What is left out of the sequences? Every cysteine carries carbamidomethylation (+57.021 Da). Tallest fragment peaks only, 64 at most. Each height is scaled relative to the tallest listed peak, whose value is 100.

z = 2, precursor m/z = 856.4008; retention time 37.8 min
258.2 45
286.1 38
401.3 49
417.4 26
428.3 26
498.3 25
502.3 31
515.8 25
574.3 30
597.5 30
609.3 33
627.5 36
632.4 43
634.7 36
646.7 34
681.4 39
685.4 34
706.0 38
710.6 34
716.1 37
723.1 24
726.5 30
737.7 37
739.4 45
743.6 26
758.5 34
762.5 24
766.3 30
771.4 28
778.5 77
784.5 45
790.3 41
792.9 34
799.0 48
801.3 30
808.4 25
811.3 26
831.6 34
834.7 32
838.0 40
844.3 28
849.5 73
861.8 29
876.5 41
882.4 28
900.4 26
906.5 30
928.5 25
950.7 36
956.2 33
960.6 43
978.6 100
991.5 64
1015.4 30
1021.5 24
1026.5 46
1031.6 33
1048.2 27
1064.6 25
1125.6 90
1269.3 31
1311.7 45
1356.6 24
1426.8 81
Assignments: 574.3: y6, 778.5: y8 +GF, 849.5: y9 +A, 978.6: y10 +E, 1125.6: y11 +F, 1311.7: y13 +DA, 1426.8: y14 +D, 286.1: b2 +VW, 401.3: b3 +D, 991.5: b9, 498.3: b4-H2O, 258.2: a2, 906.5: a8
Peptide call: VWDDAFEAGFADVAAK [99%]
Mods: none | Formula: C79H110N18O25 | Calculated mass: 1710.7890 Da | Backbone bonds with an ion: 8 of 15 | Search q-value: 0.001 | Order not fixed by the main ion series: V1-W2, D4-A5, A11-K16

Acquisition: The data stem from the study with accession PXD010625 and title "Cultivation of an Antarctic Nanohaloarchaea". Recorded for this sample: run type: fraction series; organism: Candidatus Nanohaloarchaeum antarcticus with Halorubrum lacusprofundi (enrichment co-culture); material: cells (whole cell protein extract); extract: SDS-PAGE gel slice, in-gel trypsin digest; fraction: gel slice below 52 kDa. Protein cleavage by trypsin. Spectra were acquired on Orbitrap Fusion Lumos. The fragment scans are low resolution (about ±0.5 m/z).